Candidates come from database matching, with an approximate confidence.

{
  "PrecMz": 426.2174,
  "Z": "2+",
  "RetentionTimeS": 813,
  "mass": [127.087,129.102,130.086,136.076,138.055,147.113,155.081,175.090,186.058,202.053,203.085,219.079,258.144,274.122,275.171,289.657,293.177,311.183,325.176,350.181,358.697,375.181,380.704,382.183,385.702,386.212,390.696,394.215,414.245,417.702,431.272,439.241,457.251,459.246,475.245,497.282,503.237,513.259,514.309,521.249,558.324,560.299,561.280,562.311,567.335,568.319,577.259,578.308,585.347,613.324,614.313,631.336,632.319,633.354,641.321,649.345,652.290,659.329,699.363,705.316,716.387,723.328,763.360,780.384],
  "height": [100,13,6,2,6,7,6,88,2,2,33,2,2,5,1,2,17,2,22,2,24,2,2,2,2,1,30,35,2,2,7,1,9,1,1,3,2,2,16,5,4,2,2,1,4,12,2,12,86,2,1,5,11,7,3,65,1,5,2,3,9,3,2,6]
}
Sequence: AMAM(+15.99)RQK
Confidence: 90%
Alternatives: n/a
Mods: oxidation on M4; Theoretical neutral mass: 850.4153 Da; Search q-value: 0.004; Termini: one end was not made by the enzyme; Stretches of unproven order: none
Labelled peaks:
129.102  y1-H2O
130.086  y1-NH3
147.113  y1
175.090  a2
203.085  b2
219.079  internal AM(+15.99)
258.144  y2-NH3
274.122  b3
275.171  y2
289.657  y4(2+)
293.177  y5-CH4SO(2+)
325.176  y5(2+)
358.697  y6-CH4SO(2+)
375.181  internal AM(+15.99)R
382.183  y6-NH3(2+)
390.696  y6(2+)
394.215  parent-CH4SO(2+)
414.245  y3-NH3
417.702  parent-NH3(2+)
431.272  y3
503.237  internal AM(+15.99)RQ
513.259  b5-CH4SO
514.309  y4-CH4SO
560.299  y4-H2O
561.280  y4-NH3
577.259  b5
578.308  y4
585.347  y5-CH4SO
632.319  y5-NH3
641.321  b6-CH4SO
649.345  y5
705.316  b6
716.387  y6-CH4SO
763.360  y6-NH3
780.384  y6

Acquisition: Protein digestion was performed with trypsin. Measured on Orbitrap Exploris 480 (HCD).